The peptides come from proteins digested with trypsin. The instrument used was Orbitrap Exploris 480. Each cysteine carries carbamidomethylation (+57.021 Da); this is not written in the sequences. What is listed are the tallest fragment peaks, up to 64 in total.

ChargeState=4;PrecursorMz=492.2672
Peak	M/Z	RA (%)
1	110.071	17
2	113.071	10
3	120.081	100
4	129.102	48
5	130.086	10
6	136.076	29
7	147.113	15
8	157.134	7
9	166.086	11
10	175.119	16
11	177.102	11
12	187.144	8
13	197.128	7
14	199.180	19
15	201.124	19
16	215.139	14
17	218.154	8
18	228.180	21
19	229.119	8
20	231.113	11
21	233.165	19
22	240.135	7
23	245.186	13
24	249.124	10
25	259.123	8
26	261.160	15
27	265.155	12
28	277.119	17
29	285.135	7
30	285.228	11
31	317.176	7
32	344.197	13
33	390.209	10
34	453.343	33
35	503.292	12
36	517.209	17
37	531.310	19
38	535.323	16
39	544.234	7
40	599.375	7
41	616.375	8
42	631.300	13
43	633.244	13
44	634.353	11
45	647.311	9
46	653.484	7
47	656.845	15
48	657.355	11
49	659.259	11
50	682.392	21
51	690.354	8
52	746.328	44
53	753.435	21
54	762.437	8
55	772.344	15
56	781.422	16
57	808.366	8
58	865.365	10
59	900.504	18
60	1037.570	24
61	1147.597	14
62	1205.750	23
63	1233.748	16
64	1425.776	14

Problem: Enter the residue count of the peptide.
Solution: 16 residues in total.

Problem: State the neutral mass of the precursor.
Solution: Neutral mass = 4 × (m/z − 1.00728) = 1965.040 Da.

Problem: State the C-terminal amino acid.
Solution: Residue: arginine (R).

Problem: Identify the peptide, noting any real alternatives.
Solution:
#1 [-17.0265]-QKIGMIFQHFHLLQSR	99%

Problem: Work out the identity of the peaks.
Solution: 110.071 (immonium H); 120.081 (immonium F); 175.119 (y1); 240.135 (b2); 390.209 (y3); 503.292 (y4); 616.375 (y5); 656.845 (y10^2); 753.435 (y6); 900.504 (y7); 1037.570 (y8); 1425.776 (y11)